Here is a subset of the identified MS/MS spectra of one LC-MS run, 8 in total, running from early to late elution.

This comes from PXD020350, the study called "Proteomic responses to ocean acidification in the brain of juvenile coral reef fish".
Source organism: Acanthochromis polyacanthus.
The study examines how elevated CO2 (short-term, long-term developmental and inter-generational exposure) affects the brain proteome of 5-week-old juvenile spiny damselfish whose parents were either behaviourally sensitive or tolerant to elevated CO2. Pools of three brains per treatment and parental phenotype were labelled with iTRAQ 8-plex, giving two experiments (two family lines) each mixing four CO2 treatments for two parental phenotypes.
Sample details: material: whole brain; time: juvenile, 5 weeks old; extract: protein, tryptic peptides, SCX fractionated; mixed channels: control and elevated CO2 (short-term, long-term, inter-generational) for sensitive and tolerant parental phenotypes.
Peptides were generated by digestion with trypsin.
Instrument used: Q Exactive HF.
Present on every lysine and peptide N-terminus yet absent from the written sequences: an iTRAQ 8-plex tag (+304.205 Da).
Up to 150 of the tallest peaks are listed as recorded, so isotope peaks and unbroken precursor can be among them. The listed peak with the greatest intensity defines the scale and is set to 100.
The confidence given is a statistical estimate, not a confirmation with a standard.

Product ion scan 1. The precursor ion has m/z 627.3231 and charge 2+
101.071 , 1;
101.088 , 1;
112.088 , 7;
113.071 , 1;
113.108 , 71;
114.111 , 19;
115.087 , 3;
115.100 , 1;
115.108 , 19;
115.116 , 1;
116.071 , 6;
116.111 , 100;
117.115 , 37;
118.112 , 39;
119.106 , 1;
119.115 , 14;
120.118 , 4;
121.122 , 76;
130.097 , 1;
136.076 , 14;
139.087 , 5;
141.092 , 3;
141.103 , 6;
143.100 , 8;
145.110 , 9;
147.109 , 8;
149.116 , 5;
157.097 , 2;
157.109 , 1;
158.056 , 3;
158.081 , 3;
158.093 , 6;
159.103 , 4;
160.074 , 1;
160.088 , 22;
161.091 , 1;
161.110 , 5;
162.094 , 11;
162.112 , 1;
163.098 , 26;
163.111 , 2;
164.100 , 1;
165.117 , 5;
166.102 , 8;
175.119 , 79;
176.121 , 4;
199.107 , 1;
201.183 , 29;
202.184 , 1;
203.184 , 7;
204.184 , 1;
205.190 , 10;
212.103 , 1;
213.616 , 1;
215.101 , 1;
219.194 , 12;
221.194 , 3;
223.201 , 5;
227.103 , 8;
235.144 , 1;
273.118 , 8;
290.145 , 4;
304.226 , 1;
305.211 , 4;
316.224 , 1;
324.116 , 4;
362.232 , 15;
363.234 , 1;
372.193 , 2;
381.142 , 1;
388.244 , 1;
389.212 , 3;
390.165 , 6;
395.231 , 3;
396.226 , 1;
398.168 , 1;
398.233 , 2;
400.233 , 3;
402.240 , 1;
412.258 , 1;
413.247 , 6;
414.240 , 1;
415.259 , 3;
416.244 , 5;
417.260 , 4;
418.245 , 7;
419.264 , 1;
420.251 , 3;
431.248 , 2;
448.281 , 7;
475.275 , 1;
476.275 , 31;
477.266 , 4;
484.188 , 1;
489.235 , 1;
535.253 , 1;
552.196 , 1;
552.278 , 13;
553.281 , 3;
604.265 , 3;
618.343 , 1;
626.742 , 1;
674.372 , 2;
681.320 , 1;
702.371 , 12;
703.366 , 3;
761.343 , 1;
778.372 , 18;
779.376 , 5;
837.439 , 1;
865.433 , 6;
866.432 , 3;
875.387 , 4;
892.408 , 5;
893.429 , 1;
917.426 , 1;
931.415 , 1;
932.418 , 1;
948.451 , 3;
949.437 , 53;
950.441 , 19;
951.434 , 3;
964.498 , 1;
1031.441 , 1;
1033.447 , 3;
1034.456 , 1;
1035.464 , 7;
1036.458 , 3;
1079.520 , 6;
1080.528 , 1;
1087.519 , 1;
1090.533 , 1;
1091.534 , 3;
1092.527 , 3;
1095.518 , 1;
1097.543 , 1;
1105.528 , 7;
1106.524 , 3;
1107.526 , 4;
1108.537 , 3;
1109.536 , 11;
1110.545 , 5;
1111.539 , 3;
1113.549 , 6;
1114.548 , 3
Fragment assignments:
m/z 112.088: imm R-NH3
m/z 113.108: tag reporter
m/z 114.111: tag reporter
m/z 115.108: tag reporter
m/z 115.116: tag reporter
m/z 116.111: tag reporter
m/z 117.115: tag reporter
m/z 118.112: tag reporter
m/z 119.106: tag reporter
m/z 119.115: tag reporter
m/z 120.118: tag reporter
m/z 121.122: tag reporter
m/z 136.076: imm Y
m/z 157.109: y1-H2O
m/z 158.093: y1-NH3
m/z 175.119: y1
m/z 176.121: y1 13C
m/z 273.118: y2-NH3
m/z 290.145: y2
m/z 305.211: tag ion
m/z 362.232: b1
m/z 363.234: b1 13C
m/z 389.212: y3
m/z 390.165: internal-PEY
m/z 448.281: a2
m/z 476.275: b2
m/z 489.235: internal-PEYV
m/z 535.253: y4-NH3
m/z 552.278: y4
m/z 553.281: y4 13C
m/z 674.372: a4
m/z 681.320: y5
m/z 702.371: b4
m/z 761.343: y6-NH3
m/z 778.372: y6
m/z 779.376: y6 13C
m/z 837.439: a5
m/z 865.433: b5
m/z 866.432: b5 13C
m/z 875.387: y7-NH3
m/z 892.408: y7
m/z 964.498: b6
m/z 1079.520: b7
m/z 1080.528: b7 13C
Plausible peptides:
1. GNPEYVDR [very high]
Calculated mass: 1252.6355 Da
Precursor mass error: -3.0 ppm
Backbone bonds with an ion: 7 of 7
Precursor neutral mass: 1252.632 Da

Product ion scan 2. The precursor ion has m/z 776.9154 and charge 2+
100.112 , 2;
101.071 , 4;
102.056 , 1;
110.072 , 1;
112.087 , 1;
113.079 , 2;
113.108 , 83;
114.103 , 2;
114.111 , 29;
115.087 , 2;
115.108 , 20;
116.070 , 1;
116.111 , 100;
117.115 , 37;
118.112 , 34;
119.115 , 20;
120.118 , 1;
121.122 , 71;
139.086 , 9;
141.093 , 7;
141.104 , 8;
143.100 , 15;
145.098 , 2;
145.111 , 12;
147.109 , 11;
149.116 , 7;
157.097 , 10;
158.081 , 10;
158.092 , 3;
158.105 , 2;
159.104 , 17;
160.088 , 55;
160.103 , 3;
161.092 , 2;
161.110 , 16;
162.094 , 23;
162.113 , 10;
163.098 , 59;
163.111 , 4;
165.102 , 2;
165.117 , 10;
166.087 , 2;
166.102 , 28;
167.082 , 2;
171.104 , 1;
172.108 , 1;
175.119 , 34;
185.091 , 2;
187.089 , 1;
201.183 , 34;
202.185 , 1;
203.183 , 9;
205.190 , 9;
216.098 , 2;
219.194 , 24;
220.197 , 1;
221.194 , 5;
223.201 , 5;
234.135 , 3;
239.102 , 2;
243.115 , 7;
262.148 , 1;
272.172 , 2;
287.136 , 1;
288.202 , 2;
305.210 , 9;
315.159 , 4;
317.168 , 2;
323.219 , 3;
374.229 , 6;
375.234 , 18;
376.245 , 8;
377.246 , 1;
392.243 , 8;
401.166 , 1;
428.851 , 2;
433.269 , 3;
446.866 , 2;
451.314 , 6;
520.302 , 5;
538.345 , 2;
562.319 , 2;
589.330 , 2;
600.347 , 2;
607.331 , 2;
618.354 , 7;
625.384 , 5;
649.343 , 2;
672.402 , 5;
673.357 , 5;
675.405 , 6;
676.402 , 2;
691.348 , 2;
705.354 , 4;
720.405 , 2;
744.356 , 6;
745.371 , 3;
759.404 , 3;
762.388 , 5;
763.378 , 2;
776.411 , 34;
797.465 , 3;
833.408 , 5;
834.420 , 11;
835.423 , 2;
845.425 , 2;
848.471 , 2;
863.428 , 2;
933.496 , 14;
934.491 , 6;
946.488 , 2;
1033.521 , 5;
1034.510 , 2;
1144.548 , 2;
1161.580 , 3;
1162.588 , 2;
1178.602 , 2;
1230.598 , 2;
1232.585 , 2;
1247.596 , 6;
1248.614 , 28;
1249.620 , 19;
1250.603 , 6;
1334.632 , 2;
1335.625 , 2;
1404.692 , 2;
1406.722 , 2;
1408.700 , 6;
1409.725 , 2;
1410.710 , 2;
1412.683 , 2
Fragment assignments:
m/z 101.071: imm Q
m/z 112.087: imm R-NH3
m/z 113.108: tag reporter
m/z 114.103: tag reporter
m/z 114.111: tag reporter
m/z 115.108: tag reporter
m/z 116.111: tag reporter
m/z 117.115: tag reporter
m/z 118.112: tag reporter
m/z 119.115: tag reporter
m/z 120.118: tag reporter
m/z 121.122: tag reporter
m/z 158.092: y1-NH3
m/z 175.119: y1
m/z 288.202: y2
m/z 305.210: tag ion
m/z 375.234: y3
m/z 392.243: b1
m/z 520.302: b2
m/z 589.330: b3-H2O
m/z 607.331: b3
m/z 705.354: y6
m/z 720.405: b4
m/z 833.408: y7
m/z 848.471: b5
m/z 946.488: y8
m/z 1033.521: y9
m/z 1144.548: y10-NH3
m/z 1161.580: y10
m/z 1162.588: y10 13C
m/z 1178.602: b8
m/z 1247.596: b9-H2O
m/z 1248.614: b9-NH3
m/z 1249.620: b9-NH3 13C
Plausible peptides:
1. SQSLQSQDSLR [very high]
Calculated mass: 1551.8160 Da
Precursor mass error: +0.2 ppm
Backbone bonds with an ion: 8 of 10
Precursor neutral mass: 1551.816 Da

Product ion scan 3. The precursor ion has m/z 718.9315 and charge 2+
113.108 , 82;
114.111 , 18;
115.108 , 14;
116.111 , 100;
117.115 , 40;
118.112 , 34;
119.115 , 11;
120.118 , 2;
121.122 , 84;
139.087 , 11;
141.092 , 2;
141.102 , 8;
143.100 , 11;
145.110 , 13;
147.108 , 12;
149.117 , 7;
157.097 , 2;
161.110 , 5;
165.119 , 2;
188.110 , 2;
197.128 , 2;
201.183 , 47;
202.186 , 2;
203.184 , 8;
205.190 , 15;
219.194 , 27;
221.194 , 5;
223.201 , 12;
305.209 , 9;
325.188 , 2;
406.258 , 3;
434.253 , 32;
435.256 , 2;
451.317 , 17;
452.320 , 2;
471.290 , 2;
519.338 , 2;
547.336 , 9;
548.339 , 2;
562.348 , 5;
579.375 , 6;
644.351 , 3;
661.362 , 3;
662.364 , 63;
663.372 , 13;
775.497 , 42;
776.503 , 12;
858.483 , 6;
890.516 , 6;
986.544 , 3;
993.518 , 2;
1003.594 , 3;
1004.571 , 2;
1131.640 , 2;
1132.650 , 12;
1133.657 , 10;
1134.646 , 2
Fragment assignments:
m/z 113.108: tag reporter
m/z 114.111: tag reporter
m/z 115.108: tag reporter
m/z 116.111: tag reporter
m/z 117.115: tag reporter
m/z 118.112: tag reporter
m/z 119.115: tag reporter
m/z 120.118: tag reporter
m/z 121.122: tag reporter
m/z 197.128: internal-PV
m/z 305.209: tag ion
m/z 325.188: internal-PVQ
m/z 406.258: a1
m/z 434.253: b1
m/z 435.256: b1 13C
m/z 451.317: y1
m/z 452.320: y1 13C
m/z 519.338: a2
m/z 547.336: b2
m/z 548.339: b2 13C
m/z 562.348: y2-NH3
m/z 579.375: y2
m/z 644.351: b3-H2O
m/z 662.364: b3
m/z 663.372: b3 13C
m/z 775.497: y4
m/z 776.503: y4 13C
m/z 858.483: b5
m/z 890.516: y5
m/z 986.544: b6
Plausible peptides:
1. ELDPVQK [very high]
Calculated mass: 1435.8496 Da
Precursor mass error: -0.8 ppm
Backbone bonds with an ion: 5 of 6
Precursor neutral mass: 1435.848 Da

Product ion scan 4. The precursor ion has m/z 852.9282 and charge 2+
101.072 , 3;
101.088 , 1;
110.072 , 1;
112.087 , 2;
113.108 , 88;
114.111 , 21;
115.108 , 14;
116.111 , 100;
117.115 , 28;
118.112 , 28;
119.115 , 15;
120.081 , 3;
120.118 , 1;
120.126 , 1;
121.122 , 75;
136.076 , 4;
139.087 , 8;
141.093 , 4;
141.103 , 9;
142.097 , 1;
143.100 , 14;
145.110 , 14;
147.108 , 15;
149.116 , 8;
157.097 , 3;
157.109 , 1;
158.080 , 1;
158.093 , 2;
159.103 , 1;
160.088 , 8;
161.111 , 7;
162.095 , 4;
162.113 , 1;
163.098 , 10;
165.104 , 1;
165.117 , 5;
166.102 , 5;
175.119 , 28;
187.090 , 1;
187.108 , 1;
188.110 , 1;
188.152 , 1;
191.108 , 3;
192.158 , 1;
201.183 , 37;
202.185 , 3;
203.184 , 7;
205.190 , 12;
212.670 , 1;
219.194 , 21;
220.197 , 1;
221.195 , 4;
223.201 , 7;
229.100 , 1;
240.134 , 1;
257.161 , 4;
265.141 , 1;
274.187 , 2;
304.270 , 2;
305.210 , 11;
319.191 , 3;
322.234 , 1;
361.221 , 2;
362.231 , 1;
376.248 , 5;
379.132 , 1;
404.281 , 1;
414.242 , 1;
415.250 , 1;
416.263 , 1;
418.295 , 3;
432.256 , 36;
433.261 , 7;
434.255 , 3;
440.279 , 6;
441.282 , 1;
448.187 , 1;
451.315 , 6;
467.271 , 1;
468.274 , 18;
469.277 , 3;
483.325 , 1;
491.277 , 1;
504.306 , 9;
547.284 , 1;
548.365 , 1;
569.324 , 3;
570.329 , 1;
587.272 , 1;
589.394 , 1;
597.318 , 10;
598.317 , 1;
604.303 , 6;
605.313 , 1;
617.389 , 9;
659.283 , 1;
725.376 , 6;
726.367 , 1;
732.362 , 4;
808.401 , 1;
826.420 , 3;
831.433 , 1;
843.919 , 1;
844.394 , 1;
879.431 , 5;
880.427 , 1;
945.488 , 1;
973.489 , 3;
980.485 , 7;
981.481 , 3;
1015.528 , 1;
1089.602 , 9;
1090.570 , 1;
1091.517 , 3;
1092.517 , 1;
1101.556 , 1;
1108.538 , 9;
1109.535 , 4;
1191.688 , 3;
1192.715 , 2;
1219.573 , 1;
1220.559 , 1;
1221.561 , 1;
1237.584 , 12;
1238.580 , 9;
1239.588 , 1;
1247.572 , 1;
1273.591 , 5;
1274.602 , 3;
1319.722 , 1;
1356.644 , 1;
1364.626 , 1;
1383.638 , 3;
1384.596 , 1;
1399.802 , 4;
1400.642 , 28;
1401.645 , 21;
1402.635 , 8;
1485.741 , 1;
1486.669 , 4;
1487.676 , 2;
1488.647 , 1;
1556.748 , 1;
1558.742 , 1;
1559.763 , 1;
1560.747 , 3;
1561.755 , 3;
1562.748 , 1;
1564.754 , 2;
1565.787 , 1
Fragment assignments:
m/z 101.072: imm Q
m/z 112.087: imm R-NH3
m/z 113.108: tag reporter
m/z 114.111: tag reporter
m/z 115.108: tag reporter
m/z 116.111: tag reporter
m/z 117.115: tag reporter
m/z 118.112: tag reporter
m/z 119.115: tag reporter
m/z 120.118: tag reporter
m/z 121.122: tag reporter
m/z 136.076: imm Y
m/z 157.109: y1-H2O
m/z 158.093: y1-NH3
m/z 175.119: y1
m/z 257.161: y2-NH3
m/z 274.187: y2
m/z 305.210: tag ion
m/z 361.221: y3
m/z 414.242: y4-H2O
m/z 432.256: y4
m/z 433.261: y4 13C
m/z 440.279: a1
m/z 441.282: a1 13C
m/z 468.274: b1
m/z 469.277: b1 13C
m/z 547.284: y5
m/z 569.324: a2
m/z 570.329: a2 13C
m/z 587.272: y6-NH3
m/z 597.318: b2
m/z 598.317: b2 13C
m/z 604.303: y6
m/z 725.376: b3
m/z 732.362: y7
m/z 826.420: b4
m/z 843.919: precursor-H2O(2+)
m/z 879.431: y8
m/z 880.427: y8 13C
m/z 973.489: b5
m/z 980.485: y9
m/z 981.481: y9 13C
m/z 1091.517: y10-NH3
m/z 1092.517: y10-NH3 13C
m/z 1101.556: b6
m/z 1108.538: y10
m/z 1109.535: y10 13C
m/z 1219.573: y11-H2O
m/z 1220.559: y11-NH3
m/z 1221.561: y11-NH3 13C
m/z 1237.584: y11
m/z 1238.580: y11 13C
m/z 1239.588: y11 13C2
m/z 1273.591: b8
m/z 1274.602: b8 13C
Plausible peptides:
1. YEQTFQGDASVR [very high]
Calculated mass: 1703.8422 Da
Precursor mass error: -0.2 ppm
Backbone bonds with an ion: 11 of 11
Precursor neutral mass: 1703.842 Da

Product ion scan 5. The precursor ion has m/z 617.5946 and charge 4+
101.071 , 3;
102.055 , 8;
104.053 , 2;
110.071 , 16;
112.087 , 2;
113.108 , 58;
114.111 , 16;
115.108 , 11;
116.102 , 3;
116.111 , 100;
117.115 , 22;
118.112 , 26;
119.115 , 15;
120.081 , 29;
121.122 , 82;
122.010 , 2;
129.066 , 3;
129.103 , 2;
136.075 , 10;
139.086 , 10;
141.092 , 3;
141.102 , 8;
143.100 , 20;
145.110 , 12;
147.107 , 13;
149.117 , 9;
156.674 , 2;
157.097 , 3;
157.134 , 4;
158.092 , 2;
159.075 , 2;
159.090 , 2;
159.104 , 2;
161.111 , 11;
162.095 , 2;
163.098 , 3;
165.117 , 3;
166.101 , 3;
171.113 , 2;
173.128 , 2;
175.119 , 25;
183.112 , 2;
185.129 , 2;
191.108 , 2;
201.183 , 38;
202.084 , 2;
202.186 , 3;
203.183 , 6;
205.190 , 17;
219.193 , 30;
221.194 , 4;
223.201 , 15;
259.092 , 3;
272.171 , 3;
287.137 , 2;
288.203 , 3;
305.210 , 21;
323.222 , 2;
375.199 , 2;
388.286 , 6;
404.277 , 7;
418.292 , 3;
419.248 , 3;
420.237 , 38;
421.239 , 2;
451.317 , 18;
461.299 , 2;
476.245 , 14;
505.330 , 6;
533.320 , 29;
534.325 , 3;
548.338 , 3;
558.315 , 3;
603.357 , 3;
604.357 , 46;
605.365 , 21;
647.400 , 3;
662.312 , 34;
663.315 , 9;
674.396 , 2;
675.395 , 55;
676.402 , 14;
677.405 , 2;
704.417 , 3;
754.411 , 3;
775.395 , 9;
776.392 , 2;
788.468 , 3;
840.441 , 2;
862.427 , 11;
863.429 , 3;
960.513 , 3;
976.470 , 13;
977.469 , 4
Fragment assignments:
m/z 102.055: imm E
m/z 112.087: imm R-NH3
m/z 113.108: tag reporter
m/z 114.111: tag reporter
m/z 115.108: tag reporter
m/z 116.102: tag reporter
m/z 116.111: tag reporter
m/z 117.115: tag reporter
m/z 118.112: tag reporter
m/z 119.115: tag reporter
m/z 121.122: tag reporter
m/z 157.134: internal-LA-CO
m/z 158.092: y1-NH3
m/z 171.113: internal-LG
m/z 175.119: y1
m/z 185.129: internal-LA
m/z 202.084: internal-NS
m/z 287.137: y2-NH3
m/z 305.210: tag ion
m/z 375.199: y3
m/z 420.237: b1
m/z 421.239: b1 13C
m/z 476.245: y4
m/z 505.330: a2
m/z 533.320: b2
m/z 534.325: b2 13C
m/z 604.357: b3
m/z 605.365: b3 13C
m/z 647.400: a4
m/z 662.312: y6
m/z 663.315: y6 13C
m/z 675.395: b4
m/z 676.402: b4 13C
m/z 677.405: b4 13C2
m/z 704.417: internal-GDKV
m/z 754.411: y11(2+)
m/z 775.395: y7
m/z 776.392: y7 13C
m/z 788.468: b5
m/z 840.441: y13(2+)
m/z 862.427: y8
m/z 863.429: y8 13C
m/z 960.513: b7
m/z 976.470: y9
m/z 977.469: y9 13C
Plausible peptides:
1. DLAALGDKVNSLGETAER [very high]
Calculated mass: 2466.3539 Da
Precursor mass error: -1.9 ppm
Backbone bonds with an ion: 13 of 17
Precursor neutral mass: 2466.349 Da

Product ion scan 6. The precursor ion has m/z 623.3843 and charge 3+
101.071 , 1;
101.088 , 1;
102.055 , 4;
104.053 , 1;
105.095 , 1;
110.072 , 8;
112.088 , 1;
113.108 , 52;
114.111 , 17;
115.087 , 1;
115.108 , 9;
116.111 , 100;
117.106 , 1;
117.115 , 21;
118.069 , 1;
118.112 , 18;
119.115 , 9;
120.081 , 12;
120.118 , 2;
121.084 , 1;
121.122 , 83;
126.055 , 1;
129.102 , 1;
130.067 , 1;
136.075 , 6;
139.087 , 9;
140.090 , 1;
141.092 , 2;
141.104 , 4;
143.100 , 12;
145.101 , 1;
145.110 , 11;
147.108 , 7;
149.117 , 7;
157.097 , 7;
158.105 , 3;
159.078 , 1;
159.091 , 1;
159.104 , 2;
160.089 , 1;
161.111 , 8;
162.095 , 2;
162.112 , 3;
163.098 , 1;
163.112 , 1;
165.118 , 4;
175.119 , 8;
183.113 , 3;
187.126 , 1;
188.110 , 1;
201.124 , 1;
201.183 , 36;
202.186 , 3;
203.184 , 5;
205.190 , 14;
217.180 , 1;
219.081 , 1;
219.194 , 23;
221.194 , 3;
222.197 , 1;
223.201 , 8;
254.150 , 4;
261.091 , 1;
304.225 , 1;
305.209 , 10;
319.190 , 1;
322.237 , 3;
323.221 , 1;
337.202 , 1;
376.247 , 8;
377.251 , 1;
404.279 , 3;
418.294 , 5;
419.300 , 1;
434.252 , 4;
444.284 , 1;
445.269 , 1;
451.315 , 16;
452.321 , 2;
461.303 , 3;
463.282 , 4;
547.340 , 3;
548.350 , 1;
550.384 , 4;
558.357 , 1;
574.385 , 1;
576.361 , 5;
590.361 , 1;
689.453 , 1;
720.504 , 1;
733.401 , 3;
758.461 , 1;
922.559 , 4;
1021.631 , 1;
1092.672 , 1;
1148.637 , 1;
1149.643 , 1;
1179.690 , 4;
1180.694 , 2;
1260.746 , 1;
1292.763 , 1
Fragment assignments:
m/z 112.088: imm R-NH3
m/z 113.108: tag reporter
m/z 114.111: tag reporter
m/z 115.108: tag reporter
m/z 116.111: tag reporter
m/z 117.106: tag reporter
m/z 117.115: tag reporter
m/z 118.112: tag reporter
m/z 119.115: tag reporter
m/z 120.118: tag reporter
m/z 121.122: tag reporter
m/z 175.119: y1
m/z 376.247: b1
m/z 377.251: b1 13C
m/z 445.269: b2-H2O
m/z 463.282: b2
m/z 558.357: b3-H2O
m/z 576.361: b3
m/z 590.361: y8(2+)
m/z 689.453: b4
m/z 720.504: y3
m/z 758.461: b5-H2O
m/z 922.559: y5
m/z 1021.631: y6
m/z 1092.672: y7
m/z 1148.637: b9
m/z 1149.643: b9 13C
m/z 1179.690: y8
m/z 1180.694: y8 13C
m/z 1292.763: y9
Plausible peptides:
1. ASLISAVSDKLR [high]
Calculated mass: 1867.1352 Da
Precursor mass error: -2.2 ppm
Backbone bonds with an ion: 9 of 11
Precursor neutral mass: 1867.131 Da

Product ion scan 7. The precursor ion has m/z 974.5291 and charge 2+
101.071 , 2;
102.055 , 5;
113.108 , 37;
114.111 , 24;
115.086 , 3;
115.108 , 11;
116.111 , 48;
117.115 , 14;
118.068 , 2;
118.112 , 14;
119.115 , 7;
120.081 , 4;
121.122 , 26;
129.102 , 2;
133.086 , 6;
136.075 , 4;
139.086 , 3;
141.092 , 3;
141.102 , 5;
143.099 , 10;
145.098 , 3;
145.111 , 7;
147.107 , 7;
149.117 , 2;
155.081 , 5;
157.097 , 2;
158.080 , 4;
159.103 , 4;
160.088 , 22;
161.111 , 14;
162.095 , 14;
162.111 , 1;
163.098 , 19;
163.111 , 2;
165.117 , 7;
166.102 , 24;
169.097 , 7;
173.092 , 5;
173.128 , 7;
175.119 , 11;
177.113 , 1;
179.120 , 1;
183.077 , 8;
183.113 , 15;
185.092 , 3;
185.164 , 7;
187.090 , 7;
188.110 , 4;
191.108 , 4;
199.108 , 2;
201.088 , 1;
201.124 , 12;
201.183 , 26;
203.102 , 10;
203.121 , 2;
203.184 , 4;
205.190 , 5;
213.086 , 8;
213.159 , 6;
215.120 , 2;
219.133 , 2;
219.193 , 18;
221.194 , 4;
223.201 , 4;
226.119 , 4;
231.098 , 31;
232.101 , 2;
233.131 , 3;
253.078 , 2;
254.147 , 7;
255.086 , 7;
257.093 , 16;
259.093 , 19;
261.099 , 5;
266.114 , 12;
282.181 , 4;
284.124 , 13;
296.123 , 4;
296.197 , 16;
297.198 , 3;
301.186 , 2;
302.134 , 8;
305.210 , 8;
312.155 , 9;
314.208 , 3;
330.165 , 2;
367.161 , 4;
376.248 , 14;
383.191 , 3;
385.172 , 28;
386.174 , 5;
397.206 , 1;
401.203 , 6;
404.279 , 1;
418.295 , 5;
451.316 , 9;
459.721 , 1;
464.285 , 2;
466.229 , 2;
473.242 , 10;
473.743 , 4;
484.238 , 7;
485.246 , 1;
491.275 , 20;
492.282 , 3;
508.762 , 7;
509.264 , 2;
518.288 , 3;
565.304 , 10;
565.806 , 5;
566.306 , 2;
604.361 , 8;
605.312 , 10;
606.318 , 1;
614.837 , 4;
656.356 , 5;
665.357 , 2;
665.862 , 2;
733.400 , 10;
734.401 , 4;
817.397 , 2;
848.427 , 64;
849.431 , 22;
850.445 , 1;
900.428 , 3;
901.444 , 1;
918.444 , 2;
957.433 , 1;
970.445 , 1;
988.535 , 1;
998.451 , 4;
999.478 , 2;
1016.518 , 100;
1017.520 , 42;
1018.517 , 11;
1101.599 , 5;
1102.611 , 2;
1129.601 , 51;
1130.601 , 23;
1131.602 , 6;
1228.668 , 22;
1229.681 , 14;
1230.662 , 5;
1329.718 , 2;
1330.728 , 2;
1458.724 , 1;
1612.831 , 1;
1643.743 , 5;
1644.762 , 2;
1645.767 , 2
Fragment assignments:
m/z 102.055: imm E
m/z 113.108: tag reporter
m/z 114.111: tag reporter
m/z 115.108: tag reporter
m/z 116.111: tag reporter
m/z 117.115: tag reporter
m/z 118.112: tag reporter
m/z 119.115: tag reporter
m/z 121.122: tag reporter
m/z 201.124: y2-H2O
m/z 219.133: y2
m/z 282.181: internal-PAI
m/z 284.124: internal-DPA
m/z 296.197: internal-IVT-H2O
m/z 297.198: internal-IVT-H2O 13C
m/z 302.134: internal-TEA
m/z 305.210: tag ion
m/z 312.155: internal-VTE-H2O
m/z 314.208: internal-IVT
m/z 330.165: internal-VTE
m/z 376.248: b1
m/z 397.206: internal-DPAI
m/z 401.203: internal-VTEA
m/z 491.275: b2
m/z 492.282: b2 13C
m/z 604.361: b3
m/z 733.400: b4
m/z 734.401: b4 13C
m/z 848.427: b5
m/z 849.431: b5 13C
m/z 1016.518: b7
m/z 1017.520: b7 13C
m/z 1018.517: b7 13C2
m/z 1101.599: a8
m/z 1102.611: a8 13C
m/z 1129.601: b8
m/z 1130.601: b8 13C
m/z 1131.602: b8 13C2
m/z 1228.668: b9
m/z 1229.681: b9 13C
m/z 1329.718: b10
m/z 1330.728: b10 13C
m/z 1612.831: b13-H2O
Plausible peptides:
1. ADIEDPAIVTEATVIS [very high]
Calculated mass: 1947.0355 Da
Precursor mass error: +4.2 ppm
Backbone bonds with an ion: 10 of 15
Precursor neutral mass: 1947.044 Da

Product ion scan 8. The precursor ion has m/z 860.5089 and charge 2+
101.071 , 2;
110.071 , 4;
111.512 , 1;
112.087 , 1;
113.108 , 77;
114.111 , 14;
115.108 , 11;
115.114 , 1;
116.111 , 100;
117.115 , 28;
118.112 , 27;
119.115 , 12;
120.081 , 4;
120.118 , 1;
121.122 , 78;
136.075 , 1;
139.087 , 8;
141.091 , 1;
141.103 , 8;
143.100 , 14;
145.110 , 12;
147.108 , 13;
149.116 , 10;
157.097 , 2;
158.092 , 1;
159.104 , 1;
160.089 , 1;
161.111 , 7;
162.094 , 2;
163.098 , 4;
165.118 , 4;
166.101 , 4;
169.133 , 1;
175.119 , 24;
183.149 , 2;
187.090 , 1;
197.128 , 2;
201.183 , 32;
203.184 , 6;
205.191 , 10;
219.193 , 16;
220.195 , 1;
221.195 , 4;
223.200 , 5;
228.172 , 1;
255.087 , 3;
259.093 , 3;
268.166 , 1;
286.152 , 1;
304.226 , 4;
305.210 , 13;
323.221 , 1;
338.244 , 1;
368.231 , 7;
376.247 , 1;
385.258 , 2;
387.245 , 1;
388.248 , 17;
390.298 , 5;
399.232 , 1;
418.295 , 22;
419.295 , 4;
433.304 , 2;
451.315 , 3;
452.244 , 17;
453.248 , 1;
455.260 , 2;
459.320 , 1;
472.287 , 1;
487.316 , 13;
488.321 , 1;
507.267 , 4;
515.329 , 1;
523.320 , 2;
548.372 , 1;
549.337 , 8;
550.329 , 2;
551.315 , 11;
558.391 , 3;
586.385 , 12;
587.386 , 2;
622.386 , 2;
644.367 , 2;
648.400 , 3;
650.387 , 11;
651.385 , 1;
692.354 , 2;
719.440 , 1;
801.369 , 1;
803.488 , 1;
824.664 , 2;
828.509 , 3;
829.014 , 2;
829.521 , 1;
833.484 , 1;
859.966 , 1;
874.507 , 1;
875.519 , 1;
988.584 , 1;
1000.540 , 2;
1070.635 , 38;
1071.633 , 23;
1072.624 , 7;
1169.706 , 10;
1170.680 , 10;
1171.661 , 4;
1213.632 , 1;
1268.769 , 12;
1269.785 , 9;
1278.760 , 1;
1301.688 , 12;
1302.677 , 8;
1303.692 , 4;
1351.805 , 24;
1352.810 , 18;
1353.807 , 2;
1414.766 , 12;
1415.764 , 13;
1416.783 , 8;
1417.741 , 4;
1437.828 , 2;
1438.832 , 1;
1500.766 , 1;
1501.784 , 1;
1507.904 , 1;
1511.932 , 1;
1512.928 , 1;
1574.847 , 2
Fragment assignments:
m/z 112.087: imm R-NH3
m/z 113.108: tag reporter
m/z 114.111: tag reporter
m/z 115.108: tag reporter
m/z 115.114: tag reporter
m/z 116.111: tag reporter
m/z 117.115: tag reporter
m/z 118.112: tag reporter
m/z 119.115: tag reporter
m/z 120.118: tag reporter
m/z 121.122: tag reporter
m/z 158.092: y1-NH3
m/z 175.119: y1
m/z 268.166: internal-PVA
m/z 305.210: tag ion
m/z 368.231: y3-NH3
m/z 385.258: y3
m/z 452.244: b1
m/z 453.248: b1 13C
m/z 455.260: y4-NH3
m/z 472.287: y4
m/z 487.316: b2-CH4SO
m/z 488.321: b2-CH4SO 13C
m/z 523.320: a2
m/z 551.315: b2
m/z 586.385: b3-CH4SO
m/z 587.386: b3-CH4SO 13C
m/z 622.386: a3
m/z 650.387: b3
m/z 651.385: b3 13C
m/z 803.488: y7
m/z 828.509: b5-H2O
m/z 874.507: y8
m/z 988.584: b7
m/z 1070.635: y10
m/z 1071.633: y10 13C
m/z 1169.706: y11
m/z 1268.769: y12
Plausible peptides:
1. M[Oxidation]VVPVAALFSPLR [very high]
Calculated mass: 1719.0060 Da
Precursor mass error: -1.6 ppm
Backbone bonds with an ion: 9 of 12
Precursor neutral mass: 1719.003 Da